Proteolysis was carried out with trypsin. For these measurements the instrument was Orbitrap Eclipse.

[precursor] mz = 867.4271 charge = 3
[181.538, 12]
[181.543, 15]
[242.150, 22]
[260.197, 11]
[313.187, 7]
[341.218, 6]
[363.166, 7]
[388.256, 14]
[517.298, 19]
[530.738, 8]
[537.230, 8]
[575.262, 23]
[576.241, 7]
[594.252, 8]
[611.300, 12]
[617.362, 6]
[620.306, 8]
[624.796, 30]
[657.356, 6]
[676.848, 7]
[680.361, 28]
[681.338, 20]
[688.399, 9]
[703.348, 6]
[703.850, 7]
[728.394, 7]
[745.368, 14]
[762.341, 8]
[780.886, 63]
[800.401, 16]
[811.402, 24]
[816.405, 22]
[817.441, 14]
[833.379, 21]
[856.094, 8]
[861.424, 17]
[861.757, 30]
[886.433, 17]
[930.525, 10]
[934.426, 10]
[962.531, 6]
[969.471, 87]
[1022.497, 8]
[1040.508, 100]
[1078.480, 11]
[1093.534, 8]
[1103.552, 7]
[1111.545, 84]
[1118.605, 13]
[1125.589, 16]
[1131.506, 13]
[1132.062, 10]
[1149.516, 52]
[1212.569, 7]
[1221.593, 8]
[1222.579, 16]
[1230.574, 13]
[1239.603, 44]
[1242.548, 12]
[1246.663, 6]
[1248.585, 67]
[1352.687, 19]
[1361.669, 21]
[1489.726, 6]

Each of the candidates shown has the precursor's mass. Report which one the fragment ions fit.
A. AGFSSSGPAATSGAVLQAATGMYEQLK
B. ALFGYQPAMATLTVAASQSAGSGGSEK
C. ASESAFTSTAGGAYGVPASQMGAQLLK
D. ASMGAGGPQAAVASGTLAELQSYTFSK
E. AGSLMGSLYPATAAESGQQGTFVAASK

A, AGFSSSGPAATSGAVLQAATGMYEQLK.

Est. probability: 0.99
Fragment matches: y2 at 260.197, y3 at 388.256, y4 at 517.298, y5 at 680.361, y6 at 811.402, y8 at 969.471, y9 at 1040.508, y10 at 1111.545, y11 at 1239.603, y11²⁺ at 620.306, y12 at 1352.687, y12²⁺ at 676.848, b4 at 363.166, b6 at 537.230, b7 at 594.252, b9 at 762.341, b10 at 833.379, b11 at 934.426, b13 at 1078.480, b14 at 1149.516, b15 at 1248.585, b16 at 1361.669, b17 at 1489.726, y9-H2O at 1022.497, y10-H2O at 1093.534, y11-H2O at 1221.593, y11-NH3 at 1222.579, y11-H2O²⁺ at 611.300, b7-H2O at 576.241, b14-H2O at 1131.506, b15-H2O at 1230.574, precursor-H2O³⁺ at 861.424, precursor-NH3³⁺ at 861.757, int. LQ at 242.150, int. LQA at 313.187, int. VLQ at 341.218